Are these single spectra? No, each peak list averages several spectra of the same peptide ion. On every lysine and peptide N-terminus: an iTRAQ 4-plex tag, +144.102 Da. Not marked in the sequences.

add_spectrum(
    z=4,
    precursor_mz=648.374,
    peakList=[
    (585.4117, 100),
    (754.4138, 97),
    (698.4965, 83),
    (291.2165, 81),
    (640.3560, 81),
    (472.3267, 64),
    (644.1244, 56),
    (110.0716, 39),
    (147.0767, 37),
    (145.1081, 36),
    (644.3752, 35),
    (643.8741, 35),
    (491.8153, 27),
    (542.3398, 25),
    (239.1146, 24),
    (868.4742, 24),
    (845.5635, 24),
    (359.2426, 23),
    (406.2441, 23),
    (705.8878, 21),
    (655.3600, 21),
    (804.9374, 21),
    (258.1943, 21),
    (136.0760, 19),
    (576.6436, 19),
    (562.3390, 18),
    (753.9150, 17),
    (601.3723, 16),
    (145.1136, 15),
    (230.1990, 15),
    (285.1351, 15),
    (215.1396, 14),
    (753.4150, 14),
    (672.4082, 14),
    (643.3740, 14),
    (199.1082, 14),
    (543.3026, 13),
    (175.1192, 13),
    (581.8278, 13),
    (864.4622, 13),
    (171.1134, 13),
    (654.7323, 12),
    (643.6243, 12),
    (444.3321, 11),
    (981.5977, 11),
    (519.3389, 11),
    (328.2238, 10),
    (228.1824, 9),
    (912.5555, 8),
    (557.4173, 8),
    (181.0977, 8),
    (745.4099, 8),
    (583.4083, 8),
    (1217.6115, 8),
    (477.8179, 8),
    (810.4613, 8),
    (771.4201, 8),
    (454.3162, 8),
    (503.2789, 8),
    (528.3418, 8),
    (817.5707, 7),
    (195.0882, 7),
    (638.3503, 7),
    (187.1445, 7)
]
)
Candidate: ITILLFHTPTFSYKPHDK
How sure: secure
Elemental formula: C116[13C]9H192N27[15N]3O29
Explained intensity: 80%
Cleavages seen: 16 of 17
Residues the ladder does not order: S12-Y13
Peak annotations: H immonium = 110.0716; Y immonium = 136.0760; cleaved tag = 145.1081; int TP-CO = 171.1134; int TP-H2O = 181.0977; int TI-CO = 187.1445; int TP = 199.1082; int TI = 215.1396; a1 = 230.1990; int HT = 239.1146; b1 = 258.1943; int FH = 285.1351; y1 = 291.2165; int TIL = 328.2238; b2 = 359.2426; y2 = 406.2441; a3 = 444.3321; b3-H2O = 454.3162; b3 = 472.3267; b7^2 = 491.8153; y10^3 = 503.2789; b8^2 = 542.3398; y3 = 543.3026; a4 = 557.4173; y7^2 = 581.8278; b4 = 585.4117; y4 = 640.3560; prec-H2O^4 = 643.8741; prec-NH3^4 = 644.1244; prec-NH3^4 M+1 = 644.3752; y8^2 = 655.3600; b5 = 698.4965; y9^2 = 705.8878; y10-H2O^2 = 745.4099; y10^2 = 754.4138; y11^2 = 804.9374; a6 = 817.5707; b6 = 845.5635; y12-H2O^2 = 864.4622; int PTFSYK = 868.4742; y5 = 912.5555

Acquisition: The sample comes from Plasmodium falciparum. MS/MS fragmentation: HCD.